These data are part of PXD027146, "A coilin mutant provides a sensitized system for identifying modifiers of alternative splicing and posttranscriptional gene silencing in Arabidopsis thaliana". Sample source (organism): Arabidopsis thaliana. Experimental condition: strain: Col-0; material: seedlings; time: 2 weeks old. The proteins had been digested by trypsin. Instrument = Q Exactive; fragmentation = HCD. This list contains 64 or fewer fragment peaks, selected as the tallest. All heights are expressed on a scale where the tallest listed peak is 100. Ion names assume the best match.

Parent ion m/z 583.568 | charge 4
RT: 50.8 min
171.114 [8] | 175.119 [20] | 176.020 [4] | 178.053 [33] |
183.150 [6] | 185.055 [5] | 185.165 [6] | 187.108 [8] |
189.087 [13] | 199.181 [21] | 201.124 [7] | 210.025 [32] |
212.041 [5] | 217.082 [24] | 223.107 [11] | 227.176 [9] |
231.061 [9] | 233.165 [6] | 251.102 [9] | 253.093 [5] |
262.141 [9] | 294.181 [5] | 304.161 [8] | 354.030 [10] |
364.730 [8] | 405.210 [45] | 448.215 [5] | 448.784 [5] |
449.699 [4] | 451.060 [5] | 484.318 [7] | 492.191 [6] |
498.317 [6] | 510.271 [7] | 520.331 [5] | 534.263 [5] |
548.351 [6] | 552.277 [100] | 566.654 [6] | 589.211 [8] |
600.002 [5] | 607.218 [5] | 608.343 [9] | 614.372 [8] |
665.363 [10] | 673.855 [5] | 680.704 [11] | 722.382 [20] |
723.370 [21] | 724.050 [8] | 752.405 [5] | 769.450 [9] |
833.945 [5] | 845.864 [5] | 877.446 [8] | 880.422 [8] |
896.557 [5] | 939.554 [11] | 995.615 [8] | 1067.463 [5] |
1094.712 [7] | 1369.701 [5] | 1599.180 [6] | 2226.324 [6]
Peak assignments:
ion	m/z
y1	175.119
y2	304.161
y3	405.210
y4	552.277
y5	665.363
y6	722.382
y9	1067.463
b2	227.176
b8	896.557
b8++	448.784
b9	995.615
b9++	498.317
b16++	833.945
y4-H2O	534.263
a2	199.181
int(VA)	171.114
int(DD)	231.061
Candidates, best first:
#1 IIKKGENLVVAVDDDGLFTER (0.99)
PTMs: none
Calculated mass: 2330.2482 Da
Bonds covered: 10 of 20